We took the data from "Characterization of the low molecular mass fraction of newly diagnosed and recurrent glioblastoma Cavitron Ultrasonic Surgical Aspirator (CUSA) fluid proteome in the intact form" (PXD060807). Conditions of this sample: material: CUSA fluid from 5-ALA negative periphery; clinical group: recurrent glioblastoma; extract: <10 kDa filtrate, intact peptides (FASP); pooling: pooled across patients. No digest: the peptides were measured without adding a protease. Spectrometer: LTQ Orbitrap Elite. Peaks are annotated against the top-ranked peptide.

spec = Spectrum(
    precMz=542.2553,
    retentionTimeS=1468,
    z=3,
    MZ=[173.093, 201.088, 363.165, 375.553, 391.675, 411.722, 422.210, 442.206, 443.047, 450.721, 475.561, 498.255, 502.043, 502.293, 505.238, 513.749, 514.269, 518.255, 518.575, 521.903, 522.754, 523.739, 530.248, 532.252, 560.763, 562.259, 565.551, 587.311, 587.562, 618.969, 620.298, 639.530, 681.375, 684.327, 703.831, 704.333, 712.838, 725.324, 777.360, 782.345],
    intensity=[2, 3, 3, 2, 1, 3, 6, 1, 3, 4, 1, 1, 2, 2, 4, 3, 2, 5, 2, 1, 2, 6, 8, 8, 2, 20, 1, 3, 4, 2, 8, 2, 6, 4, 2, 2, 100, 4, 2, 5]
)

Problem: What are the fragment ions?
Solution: 505.24 -> y5 | 562.26 -> y6 +G | 725.32 -> y7 +Y | 363.17 -> y7++ | 782.35 -> y8 +G | 391.68 -> y8++ | 620.30 -> y12++ | 684.33 -> y13++ +Q | 712.84 -> y14++ +G | 475.56 -> y14+++ | 777.36 -> y15++ +E | 518.58 -> y15+++ | 201.09 -> b2 +AE | 422.21 -> b8++ | 450.72 -> b9++ +G | 532.25 -> b10++ +Y | 560.76 -> b11++ +G | 703.83 -> y14-H2O++ | 442.21 -> b9-NH3++ | 523.74 -> b10-NH3++ | 173.09 -> a2 | 704.33 -> y14-H2O++ iso1

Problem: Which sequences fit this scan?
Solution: {"AEGQRPGFGYGGRASD": "confident"}